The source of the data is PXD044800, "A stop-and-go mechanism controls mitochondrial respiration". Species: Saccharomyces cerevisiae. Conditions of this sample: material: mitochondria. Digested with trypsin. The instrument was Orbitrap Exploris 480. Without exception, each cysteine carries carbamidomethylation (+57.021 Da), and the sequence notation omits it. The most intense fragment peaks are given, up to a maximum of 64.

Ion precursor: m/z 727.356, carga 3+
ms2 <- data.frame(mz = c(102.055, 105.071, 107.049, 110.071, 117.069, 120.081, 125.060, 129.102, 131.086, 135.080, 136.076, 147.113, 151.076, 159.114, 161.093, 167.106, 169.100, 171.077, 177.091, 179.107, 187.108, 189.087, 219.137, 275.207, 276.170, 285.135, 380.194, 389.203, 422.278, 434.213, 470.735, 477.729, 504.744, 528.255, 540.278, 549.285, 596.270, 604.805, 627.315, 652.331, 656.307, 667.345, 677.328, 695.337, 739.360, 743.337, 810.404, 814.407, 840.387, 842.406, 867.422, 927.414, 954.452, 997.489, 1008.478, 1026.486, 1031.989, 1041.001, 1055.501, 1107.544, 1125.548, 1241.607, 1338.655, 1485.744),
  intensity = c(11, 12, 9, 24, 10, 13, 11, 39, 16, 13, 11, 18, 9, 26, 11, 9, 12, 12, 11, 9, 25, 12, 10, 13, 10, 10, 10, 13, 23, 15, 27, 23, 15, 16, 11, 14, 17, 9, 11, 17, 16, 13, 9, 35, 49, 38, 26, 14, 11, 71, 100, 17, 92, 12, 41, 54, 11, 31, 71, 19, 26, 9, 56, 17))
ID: VSEELHFPSVTSGASDDFKK [very high, 99%]
Modified residues: none; Chemical formula: C96H146N24O34; Theoretical neutral mass: 2179.0433 Da; Explained intensity: 79%; Backbone bonds with an ion: 15 of 19; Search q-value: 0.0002; Protein match: Mitochondrial inner membrane m-AAA protease component YTA12 (YTA12, P40341); Residues: 673-692; Organism: Saccharomyces cerevisiae; Measured neutral mass: 2179.046 Da
Assigned peaks: {"867.422": "y8", "954.452": "y9", "842.406": "b7", "1055.501": "y10", "1338.655": "y13", "1026.486": "b9", "739.360": "y6", "1008.478": "b9-H2O", "129.102": "y1-H2O", "695.337": "b6", "1041.001": "y19 2+", "159.114": "a2", "810.404": "y7", "1125.548": "b10", "187.108": "b2", "110.071": "imm(H)", "422.278": "y3", "477.729": "y9 2+", "1107.544": "b10-H2O", "147.113": "y1", "652.331": "y5", "1485.744": "y14", "528.255": "y10 2+", "434.213": "y8 2+", "504.744": "b9-H2O 2+", "814.407": "a7", "667.345": "a6", "120.081": "imm(F)", "275.207": "y2", "171.077": "int. TS-H2O", "997.489": "y18 2+", "189.087": "int. TS", "169.100": "b2-H2O", "161.093": "int. TS-CO", "1031.989": "y19-H2O 2+", "102.055": "imm(E)", "285.135": "int. HF", "276.170": "int. FK", "380.194": "int. ELH", "1241.607": "y12", "604.805": "b11-H2O 2+", "677.328": "b6-H2O"}